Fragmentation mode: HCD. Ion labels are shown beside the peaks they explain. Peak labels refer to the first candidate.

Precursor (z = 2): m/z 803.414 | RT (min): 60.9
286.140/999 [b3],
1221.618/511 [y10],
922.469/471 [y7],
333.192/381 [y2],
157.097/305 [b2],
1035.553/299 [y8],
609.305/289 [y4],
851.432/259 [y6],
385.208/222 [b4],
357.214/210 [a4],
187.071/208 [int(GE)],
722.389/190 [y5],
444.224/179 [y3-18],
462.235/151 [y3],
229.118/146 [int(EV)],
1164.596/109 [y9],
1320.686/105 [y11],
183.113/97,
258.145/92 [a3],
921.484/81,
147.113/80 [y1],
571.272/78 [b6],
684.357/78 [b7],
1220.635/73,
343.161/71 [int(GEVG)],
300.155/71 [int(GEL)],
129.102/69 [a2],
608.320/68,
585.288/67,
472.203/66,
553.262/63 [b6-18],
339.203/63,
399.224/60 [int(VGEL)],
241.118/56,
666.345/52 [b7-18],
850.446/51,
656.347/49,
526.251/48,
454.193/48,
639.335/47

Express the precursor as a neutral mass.
By the relation M = (m/z − 1.00728) × 2, M is 1604.813 Da.

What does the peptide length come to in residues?
It has 14 residues.

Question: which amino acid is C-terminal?
Lysine, written K.

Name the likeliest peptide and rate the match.
VGEVGELAELFQ(+0.98)WK (0.99)